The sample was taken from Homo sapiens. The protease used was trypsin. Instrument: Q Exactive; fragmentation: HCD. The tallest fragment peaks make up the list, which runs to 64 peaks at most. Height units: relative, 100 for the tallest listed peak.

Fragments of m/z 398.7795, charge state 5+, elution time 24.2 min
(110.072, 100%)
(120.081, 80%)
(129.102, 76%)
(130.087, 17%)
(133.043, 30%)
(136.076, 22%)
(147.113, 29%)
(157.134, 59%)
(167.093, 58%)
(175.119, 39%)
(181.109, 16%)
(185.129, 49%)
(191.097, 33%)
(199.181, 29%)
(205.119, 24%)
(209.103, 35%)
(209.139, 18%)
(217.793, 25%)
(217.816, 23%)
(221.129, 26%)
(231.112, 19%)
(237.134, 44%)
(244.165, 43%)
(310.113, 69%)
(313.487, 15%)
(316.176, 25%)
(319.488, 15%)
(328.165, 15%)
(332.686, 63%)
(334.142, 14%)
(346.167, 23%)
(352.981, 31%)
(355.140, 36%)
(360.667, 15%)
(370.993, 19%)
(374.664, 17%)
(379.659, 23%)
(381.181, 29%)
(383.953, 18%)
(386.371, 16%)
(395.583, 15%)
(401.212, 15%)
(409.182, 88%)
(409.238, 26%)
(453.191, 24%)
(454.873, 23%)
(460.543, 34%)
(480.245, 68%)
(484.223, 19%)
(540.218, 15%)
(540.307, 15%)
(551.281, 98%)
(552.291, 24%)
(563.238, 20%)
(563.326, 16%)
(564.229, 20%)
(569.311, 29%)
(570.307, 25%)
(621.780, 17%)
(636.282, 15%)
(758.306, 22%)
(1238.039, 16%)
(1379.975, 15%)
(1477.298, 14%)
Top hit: [Carbamidomethyl]-HDVMAHVHTFGHC[Carbamidomethyl]C[Carbamidomethyl]PK
Conf.: 35%
Could also be: H[Carbamidomethyl]DVMAHVHTFGHC[Carbamidomethyl]C[Carbamidomethyl]PK (prob. 25%); HD[Carbamidomethyl]VMAHVHTFGHC[Carbamidomethyl]C[Carbamidomethyl]PK (prob. 10%)
Labelled peaks for the leading candidate:
(110.072, 100%) imm H
(120.081, 80%) imm F
(129.102, 76%) y1-H2O
(130.087, 17%) y1-NH3
(133.043, 30%) imm C(cam)
(136.076, 22%) ?
(147.113, 29%) y1
(157.134, 59%) ?
(167.093, 58%) a1
(175.119, 39%) ?
(181.109, 16%) ?
(185.129, 49%) ?
(191.097, 33%) ?
(199.181, 29%) ?
(205.119, 24%) ?
(209.103, 35%) ?
(209.139, 18%) ?
(217.793, 25%) ?
(217.816, 23%) ?
(221.129, 26%) ?
(231.112, 19%) ?
(237.134, 44%) ?
(244.165, 43%) y2
(310.113, 69%) b2
(313.487, 15%) ?
(316.176, 25%) ?
(319.488, 15%) ?
(328.165, 15%) ?
(332.686, 63%) ?
(334.142, 14%) ?
(346.167, 23%) ?
(352.981, 31%) ?
(355.140, 36%) ?
(360.667, 15%) ?
(370.993, 19%) ?
(374.664, 17%) b6^2
(379.659, 23%) y6^2
(381.181, 29%) a3
(383.953, 18%) ?
(386.371, 16%) ?
(395.583, 15%) ?
(401.212, 15%) ?
(409.182, 88%) b3
(409.238, 26%) ?
(453.191, 24%) y7^2
(454.873, 23%) ?
(460.543, 34%) y11^3
(480.245, 68%) ?
(484.223, 19%) y12^3
(540.218, 15%) b4
(540.307, 15%) ?
(551.281, 98%) ?
(552.291, 24%) ?
(563.238, 20%) y9-H2O^2
(563.326, 16%) ?
(564.229, 20%) y4
(569.311, 29%) ?
(570.307, 25%) ?
(621.780, 17%) y10^2
(636.282, 15%) b11-H2O^2
(758.306, 22%) y6
(1238.039, 16%) ?
(1379.975, 15%) ?
(1477.298, 14%) ?